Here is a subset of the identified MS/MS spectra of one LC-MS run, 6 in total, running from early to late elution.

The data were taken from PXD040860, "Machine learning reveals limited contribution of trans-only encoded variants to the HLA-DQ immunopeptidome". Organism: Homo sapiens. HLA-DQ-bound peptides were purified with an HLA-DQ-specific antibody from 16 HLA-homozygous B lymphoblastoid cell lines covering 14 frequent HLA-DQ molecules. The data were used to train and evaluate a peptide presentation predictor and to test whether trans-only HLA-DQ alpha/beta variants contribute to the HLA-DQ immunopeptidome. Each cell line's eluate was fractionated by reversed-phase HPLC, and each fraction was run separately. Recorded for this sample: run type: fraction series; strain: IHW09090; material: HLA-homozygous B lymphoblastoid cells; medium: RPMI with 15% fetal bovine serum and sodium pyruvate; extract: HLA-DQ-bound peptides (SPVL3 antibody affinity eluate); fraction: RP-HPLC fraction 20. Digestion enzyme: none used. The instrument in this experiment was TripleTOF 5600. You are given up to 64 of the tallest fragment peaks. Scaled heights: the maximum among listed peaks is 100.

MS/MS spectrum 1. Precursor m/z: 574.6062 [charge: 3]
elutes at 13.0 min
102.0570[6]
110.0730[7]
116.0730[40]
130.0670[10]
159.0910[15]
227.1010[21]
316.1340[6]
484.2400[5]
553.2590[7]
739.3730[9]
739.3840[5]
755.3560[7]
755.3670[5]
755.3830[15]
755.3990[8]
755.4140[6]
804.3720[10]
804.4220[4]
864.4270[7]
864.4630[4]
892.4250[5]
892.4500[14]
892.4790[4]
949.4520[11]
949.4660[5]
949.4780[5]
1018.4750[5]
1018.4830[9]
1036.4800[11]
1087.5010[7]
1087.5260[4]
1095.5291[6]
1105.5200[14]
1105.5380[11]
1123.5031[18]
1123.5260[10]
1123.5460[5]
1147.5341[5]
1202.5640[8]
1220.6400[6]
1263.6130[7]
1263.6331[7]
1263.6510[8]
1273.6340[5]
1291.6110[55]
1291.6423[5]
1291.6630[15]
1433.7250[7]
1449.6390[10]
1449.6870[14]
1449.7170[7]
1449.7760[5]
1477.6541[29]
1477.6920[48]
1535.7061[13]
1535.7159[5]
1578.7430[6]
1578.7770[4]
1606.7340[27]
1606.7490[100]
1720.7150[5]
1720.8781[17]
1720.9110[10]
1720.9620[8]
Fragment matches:
755.3830,b6
892.4500,b7 +H
949.4660,b8 +G
1036.4800,b9 +S
1123.5260,b10 +S
1291.6110,b12 +PA
1477.6920,b13 +W
1606.7340,b14 +E
227.1010,y2-H2O
1018.4830,b9-H2O
1105.5200,b10-H2O
553.2590,b10-H2O^2
1202.5640,b11-H2O
1095.5291,a10
1263.6130,a12
1578.7430,a14
110.0730,H immonium
159.0910,W immonium
Likeliest peptide: VPRSWEHGSSPAWEP (prob. 0.99)
PTMs: none
Elemental formula: C78H108N22O23
Bond coverage: 8 of 14

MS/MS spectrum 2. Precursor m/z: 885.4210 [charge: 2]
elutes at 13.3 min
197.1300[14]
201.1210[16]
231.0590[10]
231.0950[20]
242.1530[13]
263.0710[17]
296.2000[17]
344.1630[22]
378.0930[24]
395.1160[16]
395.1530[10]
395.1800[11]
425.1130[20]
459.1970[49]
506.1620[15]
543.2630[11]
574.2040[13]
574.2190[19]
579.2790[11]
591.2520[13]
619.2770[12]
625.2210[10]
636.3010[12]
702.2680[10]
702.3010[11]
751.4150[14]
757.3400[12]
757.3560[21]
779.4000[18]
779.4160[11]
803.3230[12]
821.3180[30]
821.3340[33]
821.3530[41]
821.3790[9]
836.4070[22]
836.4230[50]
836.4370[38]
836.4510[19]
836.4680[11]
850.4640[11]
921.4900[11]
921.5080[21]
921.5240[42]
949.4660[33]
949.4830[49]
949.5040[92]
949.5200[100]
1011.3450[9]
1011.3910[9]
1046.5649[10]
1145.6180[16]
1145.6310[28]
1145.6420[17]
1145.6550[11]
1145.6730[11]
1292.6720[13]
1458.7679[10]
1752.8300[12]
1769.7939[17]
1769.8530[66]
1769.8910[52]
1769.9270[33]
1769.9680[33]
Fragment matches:
625.2210,y5
821.3340,y7 +PV
201.1210,b2 +VT
779.4000,b7
836.4230,b8 +G
949.5040,b9 +L
1046.5649,b10 +P
1145.6310,b11 +V
1292.6720,b12 +M[Oxidation]
231.0950,y2-NH3
757.3400,y7-CH4SO
803.3230,y7-H2O
296.2000,b3-H2O
344.1630,internal-PVM[Oxidation]
574.2190,internal-PVM[Oxidation]DD
Likeliest peptide: VTIQEAHGLPVM[Oxidation]DDQT (prob. 0.90)
PTMs: oxidation on M12
Elemental formula: C74H120N20O28S
Bond coverage: 7 of 15

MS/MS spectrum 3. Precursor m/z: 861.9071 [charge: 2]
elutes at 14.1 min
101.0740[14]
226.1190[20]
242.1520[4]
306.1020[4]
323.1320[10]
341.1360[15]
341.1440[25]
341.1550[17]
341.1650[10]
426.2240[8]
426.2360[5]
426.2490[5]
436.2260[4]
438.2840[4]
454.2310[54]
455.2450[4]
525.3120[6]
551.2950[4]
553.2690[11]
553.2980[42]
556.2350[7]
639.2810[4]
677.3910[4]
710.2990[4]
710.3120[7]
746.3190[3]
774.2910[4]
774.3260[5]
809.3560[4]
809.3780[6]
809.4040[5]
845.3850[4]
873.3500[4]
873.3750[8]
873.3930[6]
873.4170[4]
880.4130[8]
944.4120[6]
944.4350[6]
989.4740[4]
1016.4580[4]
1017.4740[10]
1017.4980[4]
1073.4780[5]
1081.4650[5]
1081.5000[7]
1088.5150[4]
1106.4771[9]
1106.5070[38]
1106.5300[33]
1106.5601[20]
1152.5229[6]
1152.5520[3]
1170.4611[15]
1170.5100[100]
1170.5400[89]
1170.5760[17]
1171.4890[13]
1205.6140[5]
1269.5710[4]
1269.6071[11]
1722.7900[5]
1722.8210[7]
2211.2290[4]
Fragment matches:
1016.4580,y11
1073.4780,y12 +G
1170.5100,y13 +P
1269.6071,y14 +V
341.1440,b3 +DPQ
454.2310,b4 +L
553.2980,b5 +V
551.2950,y6-CH4SO
1106.5300,y13-CH4SO
1152.5229,y13-H2O
323.1320,b3-H2O
436.2260,b4-H2O
426.2360,a4
1722.8210,parent
242.1520,internal-AVA
Likeliest peptide: DPQLVPGGGASEM[Oxidation]AVAHA (prob. 0.90)
PTMs: oxidation on M13
Elemental formula: C72H115N21O26S
Bond coverage: 5 of 17

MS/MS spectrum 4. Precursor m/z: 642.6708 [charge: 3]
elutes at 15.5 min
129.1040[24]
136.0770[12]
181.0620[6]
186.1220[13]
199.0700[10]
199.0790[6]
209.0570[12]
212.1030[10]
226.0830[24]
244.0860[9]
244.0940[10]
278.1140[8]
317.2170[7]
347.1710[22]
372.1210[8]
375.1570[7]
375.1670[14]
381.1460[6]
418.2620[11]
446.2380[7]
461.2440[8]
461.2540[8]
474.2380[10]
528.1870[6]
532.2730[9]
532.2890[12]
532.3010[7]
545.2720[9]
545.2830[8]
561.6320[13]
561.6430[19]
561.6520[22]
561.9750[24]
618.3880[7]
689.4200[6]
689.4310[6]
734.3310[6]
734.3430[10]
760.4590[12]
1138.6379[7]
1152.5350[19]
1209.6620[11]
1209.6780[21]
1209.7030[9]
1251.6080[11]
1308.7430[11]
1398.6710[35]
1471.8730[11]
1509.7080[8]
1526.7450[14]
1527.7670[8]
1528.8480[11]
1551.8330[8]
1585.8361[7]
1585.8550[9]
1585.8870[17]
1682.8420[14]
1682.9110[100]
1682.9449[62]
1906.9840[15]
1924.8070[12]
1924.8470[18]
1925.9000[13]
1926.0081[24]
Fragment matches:
317.2170,y3 +GKL
418.2620,y4 +T
618.3880,y6 +TV
689.4200,y7 +A
760.4590,y8 +A
1138.6379,y11 +YSK
1209.6780,y12 +A
1308.7430,y13 +V
1528.8480,y15 +GY
1585.8550,y16 +G
1682.9110,y17 +P
561.6430,y17^3
244.0940,b2 +EN
226.0830,b2-H2O
381.1460,b4-NH3
212.1030,internal-PGG
278.1140,internal-GGY
375.1670,internal-PGGY
474.2380,internal-PGGYV
545.2720,internal-PGGYVA
136.0770,Y immonium
561.9750,y17^3 13C
Likeliest peptide: ENPGGYVAYSKAATVTGKL (prob. 0.99)
PTMs: none
Elemental formula: C86H136N22O28
Bond coverage: 11 of 18

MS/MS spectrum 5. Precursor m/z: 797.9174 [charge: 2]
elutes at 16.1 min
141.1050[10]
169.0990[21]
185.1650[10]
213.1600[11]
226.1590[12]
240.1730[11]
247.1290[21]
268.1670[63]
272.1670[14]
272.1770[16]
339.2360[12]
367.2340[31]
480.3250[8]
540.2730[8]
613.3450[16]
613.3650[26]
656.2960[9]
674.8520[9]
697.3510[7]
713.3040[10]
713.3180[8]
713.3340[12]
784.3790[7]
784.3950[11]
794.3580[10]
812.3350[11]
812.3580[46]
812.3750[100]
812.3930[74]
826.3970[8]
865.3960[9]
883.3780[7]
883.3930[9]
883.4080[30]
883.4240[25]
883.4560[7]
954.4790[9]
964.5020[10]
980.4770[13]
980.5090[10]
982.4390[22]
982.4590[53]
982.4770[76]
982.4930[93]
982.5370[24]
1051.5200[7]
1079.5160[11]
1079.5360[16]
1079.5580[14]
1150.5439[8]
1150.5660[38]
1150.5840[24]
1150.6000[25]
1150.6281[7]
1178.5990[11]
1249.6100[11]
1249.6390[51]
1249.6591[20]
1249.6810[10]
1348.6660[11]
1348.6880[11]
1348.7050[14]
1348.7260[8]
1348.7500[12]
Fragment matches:
247.1290,y2 +ID
613.3650,y6
268.1670,b3 +VAP
697.3510,b7
826.3970,b8 +E
883.4080,b9 +G
982.4770,b10 +V
1079.5360,b11 +P
540.2730,b11^2
1150.5660,b12 +A
1249.6390,b13 +V
1348.7050,b14 +V
674.8520,b14^2
865.3960,b9-H2O
240.1730,a3
367.2340,internal-VPAV
Likeliest peptide: VAPKGDEEGVPAVVID (prob. 0.99)
PTMs: none
Elemental formula: C70H115N17O25
Bond coverage: 9 of 15

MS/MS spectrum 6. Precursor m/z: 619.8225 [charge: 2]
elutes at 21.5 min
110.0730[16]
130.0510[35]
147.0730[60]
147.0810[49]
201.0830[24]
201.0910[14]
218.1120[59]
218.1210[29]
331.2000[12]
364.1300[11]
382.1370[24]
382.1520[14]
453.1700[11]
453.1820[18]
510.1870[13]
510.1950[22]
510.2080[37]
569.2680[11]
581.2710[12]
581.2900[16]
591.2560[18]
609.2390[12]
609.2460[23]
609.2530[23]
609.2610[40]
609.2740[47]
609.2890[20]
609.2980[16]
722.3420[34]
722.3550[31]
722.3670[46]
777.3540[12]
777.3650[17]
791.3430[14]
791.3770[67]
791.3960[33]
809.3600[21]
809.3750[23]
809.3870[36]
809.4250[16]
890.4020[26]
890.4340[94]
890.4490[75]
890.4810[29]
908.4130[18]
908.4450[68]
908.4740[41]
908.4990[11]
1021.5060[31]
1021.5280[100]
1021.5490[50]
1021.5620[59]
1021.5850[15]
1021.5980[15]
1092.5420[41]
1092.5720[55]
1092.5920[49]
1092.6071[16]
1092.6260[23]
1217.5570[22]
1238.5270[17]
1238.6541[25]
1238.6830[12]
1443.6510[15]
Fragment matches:
218.1120,y2 +AQ
331.2000,y3 +L
382.1370,b3 +DEH
453.1700,b4 +A
510.1950,b5 +G
609.2610,b6 +V
722.3420,b7 +I
809.3750,b8 +S
908.4450,b9 +V
1021.5280,b10 +L
1092.5720,b11 +A
130.0510,y1-NH3
201.0830,y2-NH3
364.1300,b3-H2O
591.2560,b6-H2O
791.3770,b8-H2O
890.4340,b9-H2O
110.0730,H immonium
Likeliest peptide: DEHAGVISVLAQ (prob. 0.99)
PTMs: none
Elemental formula: C53H87N15O19
Bond coverage: 9 of 11